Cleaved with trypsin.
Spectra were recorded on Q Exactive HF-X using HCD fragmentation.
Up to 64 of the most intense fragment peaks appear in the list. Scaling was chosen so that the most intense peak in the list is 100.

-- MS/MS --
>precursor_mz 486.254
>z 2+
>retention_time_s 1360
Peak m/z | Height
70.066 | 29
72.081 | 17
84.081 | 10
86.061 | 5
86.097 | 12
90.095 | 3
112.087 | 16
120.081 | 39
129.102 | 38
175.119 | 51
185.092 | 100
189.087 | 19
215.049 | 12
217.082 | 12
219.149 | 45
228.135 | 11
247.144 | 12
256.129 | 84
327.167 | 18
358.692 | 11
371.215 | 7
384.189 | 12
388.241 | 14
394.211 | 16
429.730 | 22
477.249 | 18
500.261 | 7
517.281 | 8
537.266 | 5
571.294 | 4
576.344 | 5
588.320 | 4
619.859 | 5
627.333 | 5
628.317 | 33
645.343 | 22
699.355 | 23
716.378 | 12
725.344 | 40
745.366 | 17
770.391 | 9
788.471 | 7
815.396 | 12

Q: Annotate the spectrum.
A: y1 (175.119) | y3 (388.241) | y4 (517.281) | y5 (588.320) | y6 (645.343) | y7 (716.378) | y7 2+ (358.692) | y8 2+ (394.211) | y9 2+ (429.730) | b2 (185.092) | b3 (256.129) | b4 (327.167) | b5 (384.189) | y3-NH3 (371.215) | y4-NH3 (500.261) | y5-NH3 (571.294) | y6-H2O (627.333) | y6-NH3 (628.317) | y7-NH3 (699.355) | y8-NH3 (770.391) | a1 (86.061) | a3 (228.135) | precursor-H2O 2+ (477.249) | immonium R-NH3 (112.087)

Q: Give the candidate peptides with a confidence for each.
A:
1) [+42.0106]-AAAAGAEGRR | 99%

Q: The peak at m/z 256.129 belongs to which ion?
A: The ion b3 gives the peak at m/z 256.129; it corresponds to the first 3 residues (AAA), charge 1+.

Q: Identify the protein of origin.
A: E3 ubiquitin-protein ligase ZNF598 (Znf598, Q80YR4), residues 2 to 11.

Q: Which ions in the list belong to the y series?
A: y1, y3, y4, y5, y6, y7, y8 and y9.

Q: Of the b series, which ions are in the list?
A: b2, b3, b4 and b5.